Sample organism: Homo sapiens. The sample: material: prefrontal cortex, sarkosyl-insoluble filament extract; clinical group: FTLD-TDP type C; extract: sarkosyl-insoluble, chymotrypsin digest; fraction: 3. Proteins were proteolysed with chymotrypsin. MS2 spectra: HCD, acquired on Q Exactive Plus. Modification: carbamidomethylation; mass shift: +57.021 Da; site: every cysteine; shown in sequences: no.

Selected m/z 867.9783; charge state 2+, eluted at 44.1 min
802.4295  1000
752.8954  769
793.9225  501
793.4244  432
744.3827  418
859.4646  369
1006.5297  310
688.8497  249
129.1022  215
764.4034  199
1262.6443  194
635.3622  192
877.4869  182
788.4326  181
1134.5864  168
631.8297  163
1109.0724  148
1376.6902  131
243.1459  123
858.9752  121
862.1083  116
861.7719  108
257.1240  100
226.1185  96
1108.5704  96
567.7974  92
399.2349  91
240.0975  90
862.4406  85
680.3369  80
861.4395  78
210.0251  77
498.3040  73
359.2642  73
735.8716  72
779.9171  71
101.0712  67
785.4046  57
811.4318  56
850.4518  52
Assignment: IERVHELEQQNKVL (near certain)
Mods: none
Formula: C75H127N23O24
Calculated monoisotopic mass: 1733.9424 Da
Error: -0.2 ppm
Matched intensity: 80%
Organism: Homo sapiens
Observed mass: 1733.942 Da
Residues the ladder does not order: E2-R3
Peak annotations: b13++ at 802.4295, b12++ at 752.8954, b13-NH3++ at 793.9225, b13-H2O++ at 793.4244, b12-NH3++ at 744.3827, p-NH3++ at 859.4646, b8 at 1006.5297, b11++ at 688.8497, b6 at 764.4034, b10 at 1262.6443, b5 at 635.3622, b7 at 877.4869, b9 at 1134.5864, b10++ at 631.8297, b11 at 1376.6902, int. NK at 243.1459, p-H2O++ at 858.9752, int. QQ at 257.1240, b9++ at 567.7974, b3 at 399.2349, b11-NH3++ at 680.3369, b4 at 498.3040, y3 at 359.2642, imm Q at 101.0712, y13++ at 811.4318